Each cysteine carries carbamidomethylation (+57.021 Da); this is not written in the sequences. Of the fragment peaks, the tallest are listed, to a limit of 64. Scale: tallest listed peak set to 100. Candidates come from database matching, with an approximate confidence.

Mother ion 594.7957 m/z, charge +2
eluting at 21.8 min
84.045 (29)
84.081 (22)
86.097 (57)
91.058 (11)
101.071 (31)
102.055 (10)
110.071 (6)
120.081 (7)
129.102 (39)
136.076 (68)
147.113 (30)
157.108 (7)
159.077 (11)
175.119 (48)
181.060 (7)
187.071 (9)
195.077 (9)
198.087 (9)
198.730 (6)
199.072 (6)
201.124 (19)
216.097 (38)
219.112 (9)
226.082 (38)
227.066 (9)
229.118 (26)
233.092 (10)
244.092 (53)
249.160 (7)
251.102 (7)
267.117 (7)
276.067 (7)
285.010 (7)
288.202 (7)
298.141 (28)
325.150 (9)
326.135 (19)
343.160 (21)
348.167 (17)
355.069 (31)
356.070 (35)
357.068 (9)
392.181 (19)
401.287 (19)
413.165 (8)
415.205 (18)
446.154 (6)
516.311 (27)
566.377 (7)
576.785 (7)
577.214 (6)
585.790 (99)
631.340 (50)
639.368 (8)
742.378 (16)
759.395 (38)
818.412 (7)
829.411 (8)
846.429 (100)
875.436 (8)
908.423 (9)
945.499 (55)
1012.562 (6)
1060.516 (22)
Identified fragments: [(175.12, "y1"), (288.20, "y2"), (401.29, "y3"), (516.31, "y4"), (631.34, "y5"), (759.40, "y6"), (846.43, "y7"), (945.50, "y8"), (1060.52, "y9"), (244.09, "b2"), (343.16, "b3"), (157.11, "y1-H2O"), (742.38, "y6-NH3"), (829.41, "y7-NH3"), (415.21, "y7-NH3²⁺"), (226.08, "b2-H2O"), (227.07, "b2-NH3"), (325.15, "b3-H2O"), (326.14, "b3-NH3"), (413.17, "b4-NH3"), (101.07, "a1"), (216.10, "a2"), (585.79, "precursor-H2O²⁺"), (201.12, "int(DL-CO)"), (229.12, "int(DL)"), (446.15, "int(SQDD)"), (84.05, "imm(Q-NH3)"), (86.10, "imm(L/I)")]
Assignment: QDVSQDDLIR
Confidence: 0.99
Chemical formula: C48H81N15O20 | Calculated mass: 1187.5782 Da | Error: -1.2 ppm | Intensity explained: 64% | From protein: Vacuolar-sorting protein SNF8 (SNF8, Q96H20) | Taxon: Homo sapiens | Neutral mass: 1187.577 Da | Stretches of unproven order: none

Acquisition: organism=Homo sapiens. Sample conditions: run type: fraction series; strain: Hep3B; material: cells; health: hepatocellular carcinoma; method: Q Exactive, data-dependent LC-MS/MS; fraction: fraction 16. Fragmented by HCD.